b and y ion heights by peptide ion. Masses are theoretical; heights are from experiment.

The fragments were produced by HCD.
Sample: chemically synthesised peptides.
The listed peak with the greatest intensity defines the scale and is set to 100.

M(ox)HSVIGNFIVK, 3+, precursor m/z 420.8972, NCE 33
147.113 [100] "y1"
246.181 [30] "y2"
285.102 [37] "b2"
359.265 [11] "y3"
372.134 [23] "b3"
471.202 [27] "b4"
620.377 [31] "y5"
677.398 [18] "y6"

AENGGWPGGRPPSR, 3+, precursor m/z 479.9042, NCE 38
175.119 [33] "y1"
201.087 [22] "b2"
306.682 [1] "y5++"
315.130 [2] "b3"
359.204 [2] "y3"
363.704 [10] "y7++"
412.230 [100] "y8++"
456.257 [27] "y4"
505.270 [13] "y9++"
533.781 [15] "y10++"
562.291 [44] "y11++"
619.313 [58] "y12++"
683.834 [3] "y13++"
726.401 [2] "y7"
823.453 [14] "y8"

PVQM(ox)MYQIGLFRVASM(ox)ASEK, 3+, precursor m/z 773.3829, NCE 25
147.113 [20] "y1"
197.128 [34] "b2"
325.187 [24] "b3"
603.263 [10] "b5"
627.829 [10] "y11++"
656.340 [22] "y12++"
712.882 [13] "y13++"
776.911 [15] "y14++"
858.443 [48] "y15++"
923.963 [19] "y16++"
997.481 [70] "y17++"
1007.469 [9] "b8"
1061.510 [100] "y18++"
1086.518 [10] "b19++"
1111.044 [18] "y19++"

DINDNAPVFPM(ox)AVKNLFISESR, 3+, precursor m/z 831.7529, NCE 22
175.119 [1] "y1"
229.118 [8] "b2"
262.151 [1] "y2"
343.161 [4] "b3"
458.188 [4] "b4"
478.226 [1] "y4"
547.304 [1] "y9++"
572.231 [3] "b5"
591.310 [1] "y5"
643.268 [18] "b6"
738.378 [2] "y6"
754.401 [14] "y13++"
827.935 [10] "y14++"
877.469 [2] "y15++"
925.995 [100] "y16++"
961.514 [20] "y17++"
965.505 [1] "y8"
986.458 [1] "b9"
1018.535 [13] "y18++"
1076.049 [11] "y19++"
1093.600 [1] "y9"
1116.554 [1] "b20++"
1133.070 [12] "y20++"
1507.794 [1] "y13"

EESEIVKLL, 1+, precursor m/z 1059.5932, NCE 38
245.186 [14] "y2"
259.092 [90] "b2"
346.124 [70] "b3"
373.281 [31] "y3"
475.167 [100] "b4"
588.251 [21] "b5"

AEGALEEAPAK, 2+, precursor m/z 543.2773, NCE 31
147.113 [13] "y1"
201.087 [40] "b2"
258.108 [26] "b3"
315.203 [34] "y3"
329.146 [16] "b4"
386.240 [10] "y4"
515.282 [14] "y5"
644.325 [43] "y6"
757.409 [50] "y7"
828.446 [14] "y8"
885.468 [100] "y9"